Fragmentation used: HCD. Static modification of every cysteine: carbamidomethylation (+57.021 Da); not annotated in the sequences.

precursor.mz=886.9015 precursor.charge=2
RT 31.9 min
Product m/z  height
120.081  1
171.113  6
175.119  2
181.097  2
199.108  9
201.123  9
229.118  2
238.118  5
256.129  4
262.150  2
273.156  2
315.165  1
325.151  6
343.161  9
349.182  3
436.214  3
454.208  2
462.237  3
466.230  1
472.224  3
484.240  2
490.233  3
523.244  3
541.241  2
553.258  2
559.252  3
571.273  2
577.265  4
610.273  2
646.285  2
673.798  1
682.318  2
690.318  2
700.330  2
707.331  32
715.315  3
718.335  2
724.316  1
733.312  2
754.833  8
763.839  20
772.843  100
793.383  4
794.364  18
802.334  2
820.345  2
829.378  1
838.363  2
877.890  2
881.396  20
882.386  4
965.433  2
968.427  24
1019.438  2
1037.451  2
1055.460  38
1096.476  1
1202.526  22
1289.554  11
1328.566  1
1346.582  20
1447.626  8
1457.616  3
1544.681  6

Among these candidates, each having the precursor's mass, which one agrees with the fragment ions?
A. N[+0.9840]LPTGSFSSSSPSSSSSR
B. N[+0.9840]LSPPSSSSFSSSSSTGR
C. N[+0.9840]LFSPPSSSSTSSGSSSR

A, N[+0.9840]LPTGSFSSSSPSSSSSR. For the b and y ions, the match counts are 24 for A, 5 for B and 8 for C.

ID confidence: near certain
Fragment ions: 175.119 is y1, 262.150 is y2, 349.182 is y3, 436.214 is y4, 523.244 is y5, 610.273 is y6, 707.331 is y7, 794.364 is y8, 881.396 is y9, 968.427 is y10, 1055.460 is y11, 1202.526 is y12, 1289.554 is y13, 1346.582 is y14, 673.798 is y14++, 1447.626 is y15, 724.316 is y15++, 1544.681 is y16, 772.843 is y16++, 829.378 is y17++, 229.118 is b2, 484.240 is b5, 571.273 is b6, 718.335 is b7, 1037.451 is y11-H2O, 1328.566 is y14-H2O, 715.315 is y15-H2O++, 763.839 is y16-H2O++, 466.230 is b5-H2O, 553.258 is b6-H2O, 700.330 is b7-H2O, 201.123 is a2, 877.890 is parent-H2O++, 171.113 is internal PT-CO, 181.097 is internal PT-H2O, 199.108 is internal PT, 238.118 is internal PTG-H2O, 256.129 is internal PTG, 343.161 is internal PTGS, 120.081 is Imm-F